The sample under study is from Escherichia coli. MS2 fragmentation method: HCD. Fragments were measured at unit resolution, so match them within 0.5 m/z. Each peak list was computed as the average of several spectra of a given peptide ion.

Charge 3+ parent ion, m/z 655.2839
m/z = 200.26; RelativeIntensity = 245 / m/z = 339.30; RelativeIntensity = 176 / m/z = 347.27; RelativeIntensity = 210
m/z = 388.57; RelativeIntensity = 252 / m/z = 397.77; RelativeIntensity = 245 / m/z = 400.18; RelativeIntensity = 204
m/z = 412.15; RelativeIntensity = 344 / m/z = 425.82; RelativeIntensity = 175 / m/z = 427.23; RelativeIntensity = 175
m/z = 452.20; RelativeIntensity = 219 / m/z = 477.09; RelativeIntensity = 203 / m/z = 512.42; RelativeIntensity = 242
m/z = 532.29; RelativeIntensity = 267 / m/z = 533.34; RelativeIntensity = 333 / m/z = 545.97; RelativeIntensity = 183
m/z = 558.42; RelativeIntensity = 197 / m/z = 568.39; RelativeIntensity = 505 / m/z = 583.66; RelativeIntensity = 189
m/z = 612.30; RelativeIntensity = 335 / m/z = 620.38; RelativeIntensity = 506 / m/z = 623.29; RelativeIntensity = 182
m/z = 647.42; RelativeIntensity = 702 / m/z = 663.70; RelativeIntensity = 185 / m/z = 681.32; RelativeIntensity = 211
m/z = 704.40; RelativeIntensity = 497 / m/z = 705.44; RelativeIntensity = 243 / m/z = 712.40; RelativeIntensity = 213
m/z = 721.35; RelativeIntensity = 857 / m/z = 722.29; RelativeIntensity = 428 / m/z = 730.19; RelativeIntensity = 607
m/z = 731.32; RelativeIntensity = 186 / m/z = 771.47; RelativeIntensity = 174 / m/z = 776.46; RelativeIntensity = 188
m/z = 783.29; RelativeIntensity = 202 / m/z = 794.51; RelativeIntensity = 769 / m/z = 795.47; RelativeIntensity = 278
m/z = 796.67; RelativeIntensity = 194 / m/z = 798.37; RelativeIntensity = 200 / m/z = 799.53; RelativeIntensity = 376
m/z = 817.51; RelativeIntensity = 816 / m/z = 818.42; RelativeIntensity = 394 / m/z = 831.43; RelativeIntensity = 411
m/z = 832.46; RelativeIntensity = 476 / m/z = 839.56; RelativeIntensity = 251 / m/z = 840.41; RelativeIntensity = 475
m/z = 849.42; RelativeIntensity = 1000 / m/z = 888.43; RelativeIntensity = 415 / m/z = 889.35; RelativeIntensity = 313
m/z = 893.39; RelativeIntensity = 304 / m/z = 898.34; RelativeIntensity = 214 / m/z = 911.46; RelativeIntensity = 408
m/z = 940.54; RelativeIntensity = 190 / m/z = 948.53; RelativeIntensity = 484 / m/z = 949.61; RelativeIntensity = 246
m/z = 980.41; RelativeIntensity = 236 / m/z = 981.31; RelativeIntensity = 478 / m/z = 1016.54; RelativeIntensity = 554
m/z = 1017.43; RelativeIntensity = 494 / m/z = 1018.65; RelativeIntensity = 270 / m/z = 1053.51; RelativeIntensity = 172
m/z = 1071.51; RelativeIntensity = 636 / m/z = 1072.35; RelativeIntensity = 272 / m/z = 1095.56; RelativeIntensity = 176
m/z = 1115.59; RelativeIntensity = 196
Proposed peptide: DETHELDAC[Carbamidomethyl]VM[Oxidation]DGNTLK (confidence 99%)
Matched intensity: 24% | From protein: Isoaspartyl peptidase (iaaA, P37595) | Order not fixed by the main ion series: D1-E5, G13-K17
Annotated peaks:
- 397.77: y7++
- 532.29: y5+
- 612.30: b5+
- 620.38: y11++
- 647.42: y6+
- 776.46: y7-H2O+
- 794.51: y7+
- 795.47: y7+ isotope
- 840.41: b7+
- 911.46: b8+
- 1053.51: y9+
- 1071.51: b9+
- 1072.35: b9+ isotope